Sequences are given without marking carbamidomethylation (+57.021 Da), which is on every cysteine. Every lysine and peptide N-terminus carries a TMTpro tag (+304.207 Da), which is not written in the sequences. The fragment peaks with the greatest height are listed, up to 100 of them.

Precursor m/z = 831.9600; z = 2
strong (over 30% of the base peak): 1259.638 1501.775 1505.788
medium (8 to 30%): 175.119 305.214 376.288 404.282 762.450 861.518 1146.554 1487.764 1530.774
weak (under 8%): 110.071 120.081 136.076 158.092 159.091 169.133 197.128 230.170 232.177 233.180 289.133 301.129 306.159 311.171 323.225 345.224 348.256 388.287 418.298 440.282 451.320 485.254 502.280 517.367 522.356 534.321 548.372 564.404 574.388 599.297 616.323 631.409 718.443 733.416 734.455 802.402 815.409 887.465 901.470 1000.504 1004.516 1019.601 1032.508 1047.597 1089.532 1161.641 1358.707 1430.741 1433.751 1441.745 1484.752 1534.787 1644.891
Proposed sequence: VIGGMVWNPVMR
Confidence: 0.99
Modifications: only the fixed ones; Calculated mass: 1661.9070 Da; Precursor mass error: -1.0 ppm; Cleavages seen: 10 of 11; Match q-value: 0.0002; Source protein: protein-tyrosine-phosphatase (Ptpn3, A0ABK0L0K4); Species: Rattus norvegicus; Order not fixed by the main ion series: P9-V10
Interpreted peaks: 1259.638 -> y11, 404.282 -> b1, 1146.554 -> y10, 861.518 -> b6, 175.119 -> y1, 376.288 -> a1, 762.450 -> b5, 305.214 -> whole tag, 1161.641 -> b8, 502.280 -> y4, 517.367 -> b2, 159.091 -> imm W, 485.254 -> y4-NH3, 802.402 -> y6, 599.297 -> y5-NH3, 1089.532 -> y9, 1047.597 -> b7, 631.409 -> b4, 616.323 -> y5, 901.470 -> y7, 289.133 -> y2-NH3, 574.388 -> b3, 1032.508 -> y8, 158.092 -> y1-NH3, 734.455 -> a5, 306.159 -> y2, 311.171 -> internal NPV, 1019.601 -> a7

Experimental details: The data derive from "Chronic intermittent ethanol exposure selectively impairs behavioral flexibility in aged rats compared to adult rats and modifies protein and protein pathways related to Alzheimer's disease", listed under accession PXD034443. Sampled organism(s): Rattus norvegicus. Conditions of this sample: material: hippocampus; time: aged (70 weeks old at start); tmt mix: ethanol gavage and water gavage rats; fraction: 23. The proteins underwent trypsin digestion. Analysis was carried out on Q Exactive HF.